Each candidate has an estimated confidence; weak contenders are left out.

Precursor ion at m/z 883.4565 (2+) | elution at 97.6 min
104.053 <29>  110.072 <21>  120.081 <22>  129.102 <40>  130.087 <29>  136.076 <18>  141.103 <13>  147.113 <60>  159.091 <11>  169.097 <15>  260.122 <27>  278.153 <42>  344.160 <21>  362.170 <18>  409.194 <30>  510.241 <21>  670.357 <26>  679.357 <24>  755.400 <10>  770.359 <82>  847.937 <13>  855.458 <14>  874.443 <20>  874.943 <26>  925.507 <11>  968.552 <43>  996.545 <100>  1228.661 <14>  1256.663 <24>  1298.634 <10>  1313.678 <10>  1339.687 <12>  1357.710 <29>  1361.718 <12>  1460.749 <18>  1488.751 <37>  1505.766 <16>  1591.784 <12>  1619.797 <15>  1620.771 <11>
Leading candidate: APLWMRQIPYTMMK (confidence 99%)
Mods: none | Calculated monoisotopic mass: 1764.8878 Da | Precursor mass error: +6.0 ppm | Cleavages seen: 9 of 13 | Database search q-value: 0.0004 | Source protein: Solute carrier family 25 member 3 (Slc25a3, Q8VEM8) | Position in protein: 216-229 | Measured neutral mass: 1764.898 Da | Specificity: one end was not made by the enzyme | Order not fixed by the main ion series: L3-W4, M5-R6, Q7-I8, P9-Y10
Interpreted peaks: imm(M) at 104.053; y1-H2O at 129.102; y1-NH3 at 130.087; imm(Y) at 136.076; a2 at 141.103; y1 at 147.113; imm(W) at 159.091; b2 at 169.097; y2 at 278.153; PYT-H2O internal at 344.160; PYT internal at 362.170; y3 at 409.194; y4 at 510.241; b11-H2O++ at 670.357; b11++ at 679.357; b6 at 755.400; y6 at 770.359; y13++ at 847.937; parent-H2O++ at 874.443; parent-NH3++ at 874.943; a8 at 968.552; b8 at 996.545; a10 at 1228.661; b10 at 1256.663; y10 at 1298.634; b11-H2O at 1339.687; b11 at 1357.710; a12 at 1460.749; b12 at 1488.751; b13 at 1619.797

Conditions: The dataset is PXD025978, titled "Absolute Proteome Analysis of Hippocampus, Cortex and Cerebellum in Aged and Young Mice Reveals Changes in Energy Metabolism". The origin of the sample is Mus musculus. Recorded for this sample: strain: C57BL/10J; extract: SDS lysate, MED FASP LysC and trypsin digest. The protease here was trypsin. Instrument used: Q Exactive HF. Fragmentation used: HCD.